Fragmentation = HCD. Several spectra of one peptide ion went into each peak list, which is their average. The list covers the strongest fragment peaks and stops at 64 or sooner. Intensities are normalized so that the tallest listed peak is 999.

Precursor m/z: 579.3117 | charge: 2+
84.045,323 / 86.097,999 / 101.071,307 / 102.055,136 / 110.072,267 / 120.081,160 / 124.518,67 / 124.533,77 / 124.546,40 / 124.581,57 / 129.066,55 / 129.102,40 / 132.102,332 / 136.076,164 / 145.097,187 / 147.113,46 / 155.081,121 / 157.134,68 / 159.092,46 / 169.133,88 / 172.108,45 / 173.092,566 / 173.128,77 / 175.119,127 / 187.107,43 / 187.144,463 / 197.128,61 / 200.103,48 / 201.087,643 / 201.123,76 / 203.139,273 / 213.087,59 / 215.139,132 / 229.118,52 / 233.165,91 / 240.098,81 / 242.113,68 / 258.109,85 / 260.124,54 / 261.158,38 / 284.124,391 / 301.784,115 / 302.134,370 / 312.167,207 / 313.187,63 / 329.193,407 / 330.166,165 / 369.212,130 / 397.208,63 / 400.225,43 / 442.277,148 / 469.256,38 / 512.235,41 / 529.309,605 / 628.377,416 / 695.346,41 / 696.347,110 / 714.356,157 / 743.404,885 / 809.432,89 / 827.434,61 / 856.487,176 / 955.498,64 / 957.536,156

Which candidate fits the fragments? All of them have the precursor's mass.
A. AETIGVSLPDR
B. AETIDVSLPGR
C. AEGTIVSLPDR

Candidate B, AETIDVSLPGR. How many b and y ions does each candidate match? 6 for A, 10 for B and 5 for C.

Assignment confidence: high, 99%
Assigned peaks: {"84.045": "imm. E-H2O", "86.097": "imm. L/I", "102.055": "imm. E", "155.081": "int PG", "173.092": "a2+", "173.128": "int SL-CO", "175.119": "y1+", "187.107": "int VS", "187.144": "int TI-CO", "197.128": "int TI-H2O", "201.087": "b2+", "201.123": "int SL", "215.139": "int TI", "229.118": "int ID", "284.124": "b3-H2O+", "302.134": "b3+", "312.167": "y3-NH3+", "329.193": "y3+", "330.166": "int TID", "397.208": "b4-H2O+", "442.277": "y4+", "512.235": "b5-H2O+", "529.309": "y5+", "628.377": "y6+", "743.404": "y7+", "856.487": "y8+", "957.536": "y9+"}